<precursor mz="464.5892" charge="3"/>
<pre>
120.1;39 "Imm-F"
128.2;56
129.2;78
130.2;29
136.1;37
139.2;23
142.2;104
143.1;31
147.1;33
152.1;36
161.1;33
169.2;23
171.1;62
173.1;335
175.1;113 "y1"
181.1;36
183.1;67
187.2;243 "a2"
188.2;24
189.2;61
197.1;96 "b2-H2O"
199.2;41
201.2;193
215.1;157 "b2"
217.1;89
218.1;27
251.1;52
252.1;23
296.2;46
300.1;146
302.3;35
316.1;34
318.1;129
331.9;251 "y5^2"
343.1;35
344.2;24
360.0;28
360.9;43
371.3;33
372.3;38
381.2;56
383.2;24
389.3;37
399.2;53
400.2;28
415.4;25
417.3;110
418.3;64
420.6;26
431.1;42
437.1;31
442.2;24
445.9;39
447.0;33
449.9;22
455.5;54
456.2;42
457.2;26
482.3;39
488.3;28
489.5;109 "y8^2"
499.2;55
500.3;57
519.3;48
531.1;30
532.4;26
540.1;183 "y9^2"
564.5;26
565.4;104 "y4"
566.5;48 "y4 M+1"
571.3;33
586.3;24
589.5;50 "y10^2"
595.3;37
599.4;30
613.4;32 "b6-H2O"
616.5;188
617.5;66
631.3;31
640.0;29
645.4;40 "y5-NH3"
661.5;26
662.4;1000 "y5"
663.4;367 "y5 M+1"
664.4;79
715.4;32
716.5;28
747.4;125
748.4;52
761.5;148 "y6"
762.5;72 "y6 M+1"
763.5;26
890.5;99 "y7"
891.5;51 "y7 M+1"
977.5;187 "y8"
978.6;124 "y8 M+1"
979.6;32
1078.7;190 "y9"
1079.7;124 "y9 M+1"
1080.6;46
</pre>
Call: ITVTSEVPFS[Formyl]KR - fairly confident, 90%
Modified residues: formylation on S10 | Elemental formula: C62H102N16O20 | Monoisotopic mass: 1390.7456 Da | Error: +0.1 ppm | Intensity explained: 49% | Bond coverage: 8 of 11 | From protein: Large ribosomal subunit protein eL22 (RPL22, P35268) | Residues: 70-81 | Observed mass: 1390.746 Da | Order not fixed by the main ion series: I1-T2, F9-K11

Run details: Biological source: Homo sapiens. Sample details: strain: HEK-293T/17; material: cells, whole-cell extract; extract: streptavidin affinity purification, on-bead tryptic digest. Proteolysis: trypsin. Recorded with HCD fragmentation (instrument: Orbitrap Fusion). The fragment scans are low resolution (about ±0.5 m/z).